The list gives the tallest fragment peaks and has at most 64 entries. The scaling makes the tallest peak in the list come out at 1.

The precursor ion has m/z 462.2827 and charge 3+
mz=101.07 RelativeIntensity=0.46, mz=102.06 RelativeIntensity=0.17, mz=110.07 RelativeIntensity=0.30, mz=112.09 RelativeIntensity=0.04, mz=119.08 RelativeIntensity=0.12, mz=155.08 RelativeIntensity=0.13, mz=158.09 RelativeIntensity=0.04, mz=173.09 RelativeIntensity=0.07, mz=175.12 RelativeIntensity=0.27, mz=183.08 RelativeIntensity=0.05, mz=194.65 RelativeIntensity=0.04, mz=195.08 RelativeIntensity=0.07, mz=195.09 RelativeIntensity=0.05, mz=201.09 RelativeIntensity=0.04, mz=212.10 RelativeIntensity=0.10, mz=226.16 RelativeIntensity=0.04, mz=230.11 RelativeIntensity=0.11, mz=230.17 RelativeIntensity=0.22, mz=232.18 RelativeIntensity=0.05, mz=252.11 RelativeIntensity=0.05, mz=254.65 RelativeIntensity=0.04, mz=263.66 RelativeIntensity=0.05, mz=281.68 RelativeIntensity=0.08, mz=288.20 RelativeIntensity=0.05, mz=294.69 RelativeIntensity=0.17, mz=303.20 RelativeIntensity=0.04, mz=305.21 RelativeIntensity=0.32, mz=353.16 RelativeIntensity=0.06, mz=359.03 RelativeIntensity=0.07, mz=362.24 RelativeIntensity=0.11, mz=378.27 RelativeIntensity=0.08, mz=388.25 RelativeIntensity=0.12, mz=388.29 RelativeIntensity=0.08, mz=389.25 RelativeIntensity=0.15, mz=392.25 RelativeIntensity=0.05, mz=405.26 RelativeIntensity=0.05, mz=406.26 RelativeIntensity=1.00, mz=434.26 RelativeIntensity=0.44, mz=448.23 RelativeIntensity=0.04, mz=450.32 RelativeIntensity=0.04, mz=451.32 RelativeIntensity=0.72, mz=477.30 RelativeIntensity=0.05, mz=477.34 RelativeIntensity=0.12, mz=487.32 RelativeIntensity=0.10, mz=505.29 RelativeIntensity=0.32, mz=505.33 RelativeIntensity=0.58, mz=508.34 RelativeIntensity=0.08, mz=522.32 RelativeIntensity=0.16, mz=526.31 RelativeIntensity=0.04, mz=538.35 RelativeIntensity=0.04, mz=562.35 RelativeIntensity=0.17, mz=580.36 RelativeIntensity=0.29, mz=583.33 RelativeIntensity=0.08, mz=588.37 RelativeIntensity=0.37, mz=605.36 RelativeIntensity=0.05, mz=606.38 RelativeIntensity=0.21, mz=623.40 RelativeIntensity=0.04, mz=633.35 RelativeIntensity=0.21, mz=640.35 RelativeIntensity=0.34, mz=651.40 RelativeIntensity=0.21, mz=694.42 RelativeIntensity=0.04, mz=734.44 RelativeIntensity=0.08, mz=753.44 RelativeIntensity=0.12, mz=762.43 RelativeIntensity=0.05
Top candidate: [TMTpro]-TVTQAEK[TMTpro]
How sure: 99%
Alternatives: none
Modifications: a TMTpro tag on the N-terminus and a TMTpro tag on K7
Molecular formula: C48[13C]14H107N11[15N]4O19
Theoretical neutral mass: 1383.8219 Da
Mass error: +3.2 ppm
Explained intensity: 54%
Bonds covered: 6 of 6
Precursor neutral mass: 1383.826 Da
Stretches of unproven order: none
Fragment annotation:
101.07  imm(Q)
102.06  imm(E)
173.09  internal AE-CO
183.08  internal AE-H2O
201.09  internal AE
212.10  internal TQ-H2O
226.16  y1++
230.11  internal TQ
281.68  y2-H2O++
305.21  intact tag
378.27  a1
406.26  b1
451.32  y1
477.34  a2
487.32  b2-H2O
505.33  b2
562.35  y2-H2O
580.36  y2
588.37  b3-H2O
606.38  b3
651.40  y3
734.44  b4
762.43  y4-NH3
Looks chimeric with: [TMTpro]-EAQLGGHTLR, 3+, precursor 462.60. Ions: y1 175.12, y2 288.20, y3 389.25, b2 505.29, y4 526.31, y5 583.33, b3 633.35, y6 640.35, y7 753.44

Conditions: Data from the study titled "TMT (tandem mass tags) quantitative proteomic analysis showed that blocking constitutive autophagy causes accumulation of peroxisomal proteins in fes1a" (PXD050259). Species of origin: Arabidopsis thaliana. Digestion: trypsin. Instrument: Q Exactive HF; fragmentation: HCD.